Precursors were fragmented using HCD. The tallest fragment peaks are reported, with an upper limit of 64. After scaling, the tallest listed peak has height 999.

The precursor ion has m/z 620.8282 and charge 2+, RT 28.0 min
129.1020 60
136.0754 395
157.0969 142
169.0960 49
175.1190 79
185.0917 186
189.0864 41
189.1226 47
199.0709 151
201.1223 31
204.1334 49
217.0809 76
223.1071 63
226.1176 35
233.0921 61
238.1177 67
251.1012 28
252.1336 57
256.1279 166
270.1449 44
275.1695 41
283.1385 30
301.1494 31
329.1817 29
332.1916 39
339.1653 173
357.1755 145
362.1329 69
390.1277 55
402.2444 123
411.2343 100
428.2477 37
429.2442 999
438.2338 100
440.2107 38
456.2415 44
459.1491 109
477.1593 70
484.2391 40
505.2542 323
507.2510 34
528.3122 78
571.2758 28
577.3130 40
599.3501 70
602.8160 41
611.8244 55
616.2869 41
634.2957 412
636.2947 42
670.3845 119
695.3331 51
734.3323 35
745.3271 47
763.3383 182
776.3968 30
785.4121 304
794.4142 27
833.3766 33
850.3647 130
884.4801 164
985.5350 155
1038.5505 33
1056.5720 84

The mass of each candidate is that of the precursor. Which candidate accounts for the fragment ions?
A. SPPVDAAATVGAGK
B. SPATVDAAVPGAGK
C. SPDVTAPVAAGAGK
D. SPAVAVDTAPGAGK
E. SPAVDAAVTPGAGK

The answer is SPATVDAAVPGAGK, option B. Matching b and y ions: 6 for A, 17 for B, 8 for C, 9 for D and 9 for E.

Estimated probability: 99%
Assignments:
- y1-H2O+, 129.10
- a2+, 157.10
- internal-PA, 169.10
- b2+, 185.09
- internal-TV, 201.12
- y2+, 204.13
- internal-PGA, 226.12
- b3-H2O+, 238.12
- internal-PAT-H2O, 252.13
- b3+, 256.13
- internal-PAT, 270.14
- y3+, 275.17
- internal-PGAG, 283.14
- a4+, 329.18
- y4+, 332.19
- b4-H2O+, 339.17
- b4+, 357.18
- a5+, 428.25
- y5+, 429.24
- b5-H2O+, 438.23
- b5+, 456.24
- internal-PATVD, 484.24
- y6+, 528.31
- b6+, 571.28
- y13++, 577.31
- y7+, 599.35
- p-H2O++, 611.82
- y8+, 670.38
- b8-H2O+, 695.33
- y9+, 785.41
- y10+, 884.48
- y11+, 985.54
- y12-H2O+, 1038.55
- y12+, 1056.57